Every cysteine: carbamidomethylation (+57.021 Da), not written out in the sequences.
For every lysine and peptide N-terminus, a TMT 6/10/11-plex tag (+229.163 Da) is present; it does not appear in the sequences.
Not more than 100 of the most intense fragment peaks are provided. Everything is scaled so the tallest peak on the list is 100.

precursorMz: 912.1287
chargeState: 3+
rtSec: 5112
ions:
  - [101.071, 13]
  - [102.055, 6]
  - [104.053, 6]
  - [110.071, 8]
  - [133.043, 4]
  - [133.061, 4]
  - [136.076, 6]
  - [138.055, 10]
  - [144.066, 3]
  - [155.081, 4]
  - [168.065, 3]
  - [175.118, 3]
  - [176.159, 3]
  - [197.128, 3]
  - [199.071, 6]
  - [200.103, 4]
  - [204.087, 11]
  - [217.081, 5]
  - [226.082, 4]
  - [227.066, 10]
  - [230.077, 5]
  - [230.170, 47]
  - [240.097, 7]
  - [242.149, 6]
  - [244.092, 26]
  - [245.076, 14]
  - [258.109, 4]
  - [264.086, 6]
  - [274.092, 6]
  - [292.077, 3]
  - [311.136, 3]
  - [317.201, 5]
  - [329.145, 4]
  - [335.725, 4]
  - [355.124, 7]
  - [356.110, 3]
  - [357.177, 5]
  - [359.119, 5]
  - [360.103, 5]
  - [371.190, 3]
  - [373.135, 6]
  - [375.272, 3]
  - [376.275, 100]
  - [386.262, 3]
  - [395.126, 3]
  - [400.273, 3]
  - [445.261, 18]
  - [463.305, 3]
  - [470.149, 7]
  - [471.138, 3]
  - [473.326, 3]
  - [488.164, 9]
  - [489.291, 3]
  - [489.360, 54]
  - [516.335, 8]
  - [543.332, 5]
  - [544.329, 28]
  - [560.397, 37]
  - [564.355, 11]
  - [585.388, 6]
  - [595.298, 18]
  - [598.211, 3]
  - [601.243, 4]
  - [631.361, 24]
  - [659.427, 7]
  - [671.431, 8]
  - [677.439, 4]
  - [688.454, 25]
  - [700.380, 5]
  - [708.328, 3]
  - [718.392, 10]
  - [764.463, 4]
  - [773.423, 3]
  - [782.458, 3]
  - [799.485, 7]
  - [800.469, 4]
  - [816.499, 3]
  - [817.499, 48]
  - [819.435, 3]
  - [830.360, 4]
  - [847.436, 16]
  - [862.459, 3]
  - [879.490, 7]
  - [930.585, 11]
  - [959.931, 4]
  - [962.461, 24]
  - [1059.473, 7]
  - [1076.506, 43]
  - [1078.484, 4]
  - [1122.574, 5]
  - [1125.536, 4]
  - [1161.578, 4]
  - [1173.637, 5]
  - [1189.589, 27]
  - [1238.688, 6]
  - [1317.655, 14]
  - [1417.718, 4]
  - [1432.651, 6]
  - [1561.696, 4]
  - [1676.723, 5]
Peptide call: SQVSSEDNLQDEDQIEQAIK (confidence 99%)
PTMs: only the fixed ones
Chemical formula: C108[13C]8H190N28[15N]2O45
Backbone bonds with an ion: 16 of 19
Organism: Canis lupus
Precursor neutral mass: 2733.364 Da
Termini: one end was not made by the enzyme
Annotated peaks:
y1	376.275
y2	489.360
y5	817.499
whole tag	230.170
b8	1076.506
y3	560.397
b3	544.329
b9	1189.589
internal-QD	244.092
y4	688.454
b4	631.361
b7	962.461
b2	445.261
b6	847.436
internal-ED	245.076
b10	1317.655
imm(Q)	101.071
y6	930.585
b5	718.392
internal-ED-H2O	227.066
internal-QDED	488.164
y4-NH3	671.431
a3	516.335
internal-QDE-H2O	355.124
b8-NH3	1059.473
y5-H2O	799.485
internal-EQ-H2O	240.097
internal-LQ	242.149
internal-QDE	373.135
internal-SE-H2O	199.071
imm(E)	102.055
b5-H2O	700.380
internal-SE	217.081
internal-DED	360.103
b1	317.201
internal-EDN	359.119
internal-LQD	357.177
internal-DN	230.077
internal-QA	200.103
y5-NH3	800.469
internal-EQ	258.109
internal-EQA	329.145
internal-EQA-H2O	311.136
internal-QIE	371.190
a6	819.435

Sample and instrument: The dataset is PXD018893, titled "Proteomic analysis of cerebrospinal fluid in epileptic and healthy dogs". The sample originates from Canis lupus familiaris. The sample: material: cerebrospinal fluid. Protease: trypsin. The instrument used was Q Exactive Plus.